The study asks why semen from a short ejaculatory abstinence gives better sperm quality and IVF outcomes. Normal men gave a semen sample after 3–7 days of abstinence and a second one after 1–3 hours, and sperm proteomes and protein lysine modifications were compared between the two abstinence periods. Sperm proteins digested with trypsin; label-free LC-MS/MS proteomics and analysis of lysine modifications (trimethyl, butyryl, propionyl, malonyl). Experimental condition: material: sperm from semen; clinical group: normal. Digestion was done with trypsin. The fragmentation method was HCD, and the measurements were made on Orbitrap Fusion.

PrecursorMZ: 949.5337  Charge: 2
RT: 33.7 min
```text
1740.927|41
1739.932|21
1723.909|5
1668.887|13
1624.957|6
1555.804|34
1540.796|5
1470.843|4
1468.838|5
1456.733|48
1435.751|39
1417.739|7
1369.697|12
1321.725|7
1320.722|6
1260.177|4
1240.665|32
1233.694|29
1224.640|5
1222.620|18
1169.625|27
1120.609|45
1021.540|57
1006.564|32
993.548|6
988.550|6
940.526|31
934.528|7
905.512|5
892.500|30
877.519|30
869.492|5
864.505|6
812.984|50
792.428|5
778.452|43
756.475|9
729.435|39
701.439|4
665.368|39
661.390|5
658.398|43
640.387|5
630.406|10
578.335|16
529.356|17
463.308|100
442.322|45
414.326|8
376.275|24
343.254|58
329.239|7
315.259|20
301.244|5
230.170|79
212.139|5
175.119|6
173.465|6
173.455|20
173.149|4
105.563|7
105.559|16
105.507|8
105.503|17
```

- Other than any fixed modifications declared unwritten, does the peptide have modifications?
  Yes. On the peptide: a TMT 6/10/11-plex tag on the N-terminus and a TMT 6/10/11-plex tag on K13.

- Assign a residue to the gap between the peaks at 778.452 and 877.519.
  A residue mass of 99.068, that of valine (V), matches the observed gap of 99.067.

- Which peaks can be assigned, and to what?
  y1 = 376.275; y2 = 463.308; y3 = 578.335; y4 = 665.368; y5 = 778.452; y6 = 877.519; y7 = 1006.564; y8 = 1169.625; y9 = 1240.665; y10 = 1369.697; y11 = 1456.733; y12 = 1555.804; b1 = 343.254; b2 = 442.322; b3 = 529.356; b4 = 658.398; b5 = 729.435; b6 = 892.500; b7 = 1021.540; b8 = 1120.609; b9 = 1233.694; b10 = 1320.722; b11 = 1435.751; y7-H2O = 988.550; b4-H2O = 640.387; b11-H2O = 1417.739; a1 = 315.259; a2 = 414.326; a4 = 630.406; a5 = 701.439; a6 = 864.505; a7 = 993.548; p-H2O^2 = 940.526; whole tag = 230.170; b10 M+1 = 1321.725

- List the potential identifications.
  [TMT6plex]-LVSEAYEVLSDSK[TMT6plex]
Estimated confidence: almost certain
Could also be: none close

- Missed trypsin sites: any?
  None present.

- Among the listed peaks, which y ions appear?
  y1, y2, y3, y4, y5, y6, y7, y8, y9, y10, y11 and y12.